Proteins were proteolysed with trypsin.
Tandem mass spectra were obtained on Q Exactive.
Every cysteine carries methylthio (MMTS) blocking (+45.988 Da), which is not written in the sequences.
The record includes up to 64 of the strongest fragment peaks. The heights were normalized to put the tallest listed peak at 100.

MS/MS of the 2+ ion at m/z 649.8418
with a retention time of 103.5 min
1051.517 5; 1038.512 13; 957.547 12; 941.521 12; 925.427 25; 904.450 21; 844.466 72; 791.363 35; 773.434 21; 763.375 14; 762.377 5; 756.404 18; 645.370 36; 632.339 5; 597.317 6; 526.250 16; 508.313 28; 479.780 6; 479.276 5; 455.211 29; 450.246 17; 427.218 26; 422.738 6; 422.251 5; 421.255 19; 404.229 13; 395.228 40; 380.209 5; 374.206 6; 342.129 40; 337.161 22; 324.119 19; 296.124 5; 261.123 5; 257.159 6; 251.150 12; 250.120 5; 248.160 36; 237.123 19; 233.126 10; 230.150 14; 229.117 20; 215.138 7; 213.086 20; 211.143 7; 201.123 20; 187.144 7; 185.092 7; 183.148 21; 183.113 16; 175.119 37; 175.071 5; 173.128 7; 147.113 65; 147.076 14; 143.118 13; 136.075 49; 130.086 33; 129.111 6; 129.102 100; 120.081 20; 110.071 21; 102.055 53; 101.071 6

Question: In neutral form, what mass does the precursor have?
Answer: 1297.669 Da, obtained as 2 × (m/z − 1.00728).

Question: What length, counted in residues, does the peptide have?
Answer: 11 amino acid residues.

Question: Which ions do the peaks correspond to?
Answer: y1 = 147.113 | y2 = 248.160 | y3 = 395.228 | y4 = 508.313 | y5 = 645.370 | y6 = 773.434 | y7 = 844.466 | y7(2+) = 422.738 | y8 = 957.547 | y8(2+) = 479.276 | b2 = 213.086 | b3 = 342.129 | b4 = 455.211 | b5 = 526.250 | b7 = 791.363 | b8 = 904.450 | b9 = 1051.517 | y1-18 = 129.102 | y1-17 = 130.086 | y2-18 = 230.150 | y6-17 = 756.404 | b3-18 = 324.119 | a2 = 185.092 | a4 = 427.218 | a7 = 763.375 | internal HI = 251.150 | internal AQH = 337.161 | internal IAQH = 450.246 | imm(Q) = 101.071 | imm(E) = 102.055 | imm(H) = 110.071 | imm(F) = 120.081 | y8(2+) iso1 = 479.780

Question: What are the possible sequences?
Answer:
* [-17.0265]-QTEIAQHIFTK (0.99)